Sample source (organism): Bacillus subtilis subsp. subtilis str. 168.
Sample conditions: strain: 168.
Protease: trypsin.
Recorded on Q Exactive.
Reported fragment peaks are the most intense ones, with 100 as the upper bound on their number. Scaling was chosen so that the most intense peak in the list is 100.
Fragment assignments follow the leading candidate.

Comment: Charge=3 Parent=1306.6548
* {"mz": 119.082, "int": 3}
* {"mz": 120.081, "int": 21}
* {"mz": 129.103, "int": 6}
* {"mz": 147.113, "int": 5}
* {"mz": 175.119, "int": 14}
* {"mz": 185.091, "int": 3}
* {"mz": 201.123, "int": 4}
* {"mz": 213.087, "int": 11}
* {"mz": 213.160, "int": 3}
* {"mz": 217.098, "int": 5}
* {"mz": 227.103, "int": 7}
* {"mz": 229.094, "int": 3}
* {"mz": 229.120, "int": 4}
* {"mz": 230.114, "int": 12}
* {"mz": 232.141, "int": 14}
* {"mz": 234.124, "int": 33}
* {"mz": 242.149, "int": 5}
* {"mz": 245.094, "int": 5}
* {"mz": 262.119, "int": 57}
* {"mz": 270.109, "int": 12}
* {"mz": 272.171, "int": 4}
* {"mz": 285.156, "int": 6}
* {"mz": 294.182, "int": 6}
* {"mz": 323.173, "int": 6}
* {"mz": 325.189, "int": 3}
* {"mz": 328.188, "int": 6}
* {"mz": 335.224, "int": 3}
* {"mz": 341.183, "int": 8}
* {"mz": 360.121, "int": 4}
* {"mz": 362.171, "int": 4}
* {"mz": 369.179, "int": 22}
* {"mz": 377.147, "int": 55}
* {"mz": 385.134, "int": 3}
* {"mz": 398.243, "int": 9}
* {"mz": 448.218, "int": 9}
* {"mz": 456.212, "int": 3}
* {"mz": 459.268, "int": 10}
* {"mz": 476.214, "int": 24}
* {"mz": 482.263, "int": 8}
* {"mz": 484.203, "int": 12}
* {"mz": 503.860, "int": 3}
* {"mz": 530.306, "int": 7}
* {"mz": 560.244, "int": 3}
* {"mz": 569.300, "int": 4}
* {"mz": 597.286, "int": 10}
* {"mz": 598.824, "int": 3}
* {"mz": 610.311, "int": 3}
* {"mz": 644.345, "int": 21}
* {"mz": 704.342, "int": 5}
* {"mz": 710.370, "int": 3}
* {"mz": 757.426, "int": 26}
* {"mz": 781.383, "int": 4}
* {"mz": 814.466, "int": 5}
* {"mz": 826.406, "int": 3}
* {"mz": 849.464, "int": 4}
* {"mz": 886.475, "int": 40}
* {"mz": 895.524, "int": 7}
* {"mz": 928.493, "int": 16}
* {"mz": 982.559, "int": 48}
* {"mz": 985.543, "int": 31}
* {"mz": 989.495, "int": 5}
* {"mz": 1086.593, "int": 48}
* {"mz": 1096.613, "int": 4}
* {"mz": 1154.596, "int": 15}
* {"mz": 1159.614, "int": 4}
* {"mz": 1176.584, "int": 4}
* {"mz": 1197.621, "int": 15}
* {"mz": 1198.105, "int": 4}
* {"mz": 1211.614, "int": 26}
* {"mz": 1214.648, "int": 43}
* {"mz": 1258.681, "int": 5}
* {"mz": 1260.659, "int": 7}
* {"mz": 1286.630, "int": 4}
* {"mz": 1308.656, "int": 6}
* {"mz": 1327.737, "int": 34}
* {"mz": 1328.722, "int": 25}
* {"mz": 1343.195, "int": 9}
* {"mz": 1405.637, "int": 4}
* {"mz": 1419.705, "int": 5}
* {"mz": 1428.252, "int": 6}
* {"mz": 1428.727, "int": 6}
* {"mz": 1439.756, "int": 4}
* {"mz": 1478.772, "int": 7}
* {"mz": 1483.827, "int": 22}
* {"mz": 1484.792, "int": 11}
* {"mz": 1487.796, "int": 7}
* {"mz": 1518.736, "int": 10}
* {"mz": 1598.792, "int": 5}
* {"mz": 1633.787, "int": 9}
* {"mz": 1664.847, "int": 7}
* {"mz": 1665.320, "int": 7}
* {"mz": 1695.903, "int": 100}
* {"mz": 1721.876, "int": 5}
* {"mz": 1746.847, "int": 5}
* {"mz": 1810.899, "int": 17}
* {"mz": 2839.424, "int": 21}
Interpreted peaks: none made
Best candidate: unassigned